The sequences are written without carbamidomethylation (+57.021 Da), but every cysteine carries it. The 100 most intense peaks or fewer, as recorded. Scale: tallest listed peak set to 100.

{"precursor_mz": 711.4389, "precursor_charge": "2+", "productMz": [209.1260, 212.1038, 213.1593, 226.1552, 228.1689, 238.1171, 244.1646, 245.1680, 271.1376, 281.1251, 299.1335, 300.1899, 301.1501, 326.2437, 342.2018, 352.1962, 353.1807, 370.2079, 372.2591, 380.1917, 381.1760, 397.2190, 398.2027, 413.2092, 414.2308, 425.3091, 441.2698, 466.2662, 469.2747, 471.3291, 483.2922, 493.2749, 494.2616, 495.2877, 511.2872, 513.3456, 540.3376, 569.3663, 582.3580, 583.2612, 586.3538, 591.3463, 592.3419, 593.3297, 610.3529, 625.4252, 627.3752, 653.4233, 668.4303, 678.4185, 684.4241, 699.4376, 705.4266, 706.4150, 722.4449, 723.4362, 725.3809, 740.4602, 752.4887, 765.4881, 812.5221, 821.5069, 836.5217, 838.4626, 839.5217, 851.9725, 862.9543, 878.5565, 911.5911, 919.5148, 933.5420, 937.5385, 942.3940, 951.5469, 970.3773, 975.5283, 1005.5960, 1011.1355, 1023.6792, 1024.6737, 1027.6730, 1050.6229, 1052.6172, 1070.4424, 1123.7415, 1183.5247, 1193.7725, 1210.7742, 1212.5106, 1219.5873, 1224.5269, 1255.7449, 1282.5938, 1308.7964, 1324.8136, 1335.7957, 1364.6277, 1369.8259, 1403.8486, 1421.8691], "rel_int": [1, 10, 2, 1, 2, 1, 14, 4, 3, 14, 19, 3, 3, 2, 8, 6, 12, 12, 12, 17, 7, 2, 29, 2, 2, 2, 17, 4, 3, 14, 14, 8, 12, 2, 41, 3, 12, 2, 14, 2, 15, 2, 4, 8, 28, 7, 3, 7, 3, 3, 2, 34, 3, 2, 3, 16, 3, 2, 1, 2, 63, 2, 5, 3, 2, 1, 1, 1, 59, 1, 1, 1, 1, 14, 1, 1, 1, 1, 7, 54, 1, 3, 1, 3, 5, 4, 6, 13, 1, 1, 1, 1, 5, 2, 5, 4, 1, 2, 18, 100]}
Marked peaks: 244.1646 (y2 +PK) | 372.2591 (y3 +K) | 471.3291 (y4 +V) | 586.3538 (y5 +D) | 699.4376 (y6 +I) | 812.5221 (y7 +I) | 911.5911 (y8 +V) | 1024.6737 (y9 +L) | 1123.7415 (y10 +V) | 1210.7742 (y11 +S) | 1324.8136 (y12 +N) | 212.1038 (b2 +PN) | 299.1335 (b3 +S) | 398.2027 (b4 +V) | 511.2872 (b5 +L) | 610.3529 (b6 +V) | 723.4362 (b7 +I) | 836.5217 (b8 +I) | 951.5469 (b9 +D) | 1050.6229 (b10 +V) | 226.1552 (y2-H2O) | 281.1251 (b3-H2O) | 380.1917 (b4-H2O) | 381.1760 (b4-NH3) | 493.2749 (b5-H2O) | 494.2616 (b5-NH3) | 592.3419 (b6-H2O) | 593.3297 (b6-NH3) | 705.4266 (b7-H2O) | 706.4150 (b7-NH3) | 933.5420 (b9-H2O) | 271.1376 (a3) | 370.2079 (a4) | 483.2922 (a5) | 582.3580 (a6) | 1421.8691 (precursor) | 213.1593 (int. VL) | 228.1689 (int. VK) | 300.1899 (int. SVL) | 301.1501 (int. NSV) | 326.2437 (int. LVI) | 342.2018 (int. IID) | 414.2308 (int. NSVL) | 425.3091 (int. VLVI) | 441.2698 (int. VIID) | 245.1680 (y2 M+1)
First choice: PNSVLVIIDVKPK - high
Modified residues: none | Formula: C66H116N16O18 | Monoisotopic mass: 1420.8654 Da | Intensity explained: 81% | Source protein: 26S proteasome non-ATPase regulatory subunit 7 (Psmd7, P26516) | Position in protein: 117-129 | Species: Mus musculus | Peptide ends: one end was not made by the enzyme | Order taken from the database: P12-K13

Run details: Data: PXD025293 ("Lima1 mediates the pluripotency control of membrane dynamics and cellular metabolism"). The sample was sourced from Mus musculus. Experimental condition: treatment: proximity-dependent biotinylation of Lima1 interactors; extract: anti-biotin antibody enrichment of biotinylated peptides. The digestion used trypsin. Acquisition instrument: timsTOF Pro. Note that fragments of known charge are reported as if singly charged.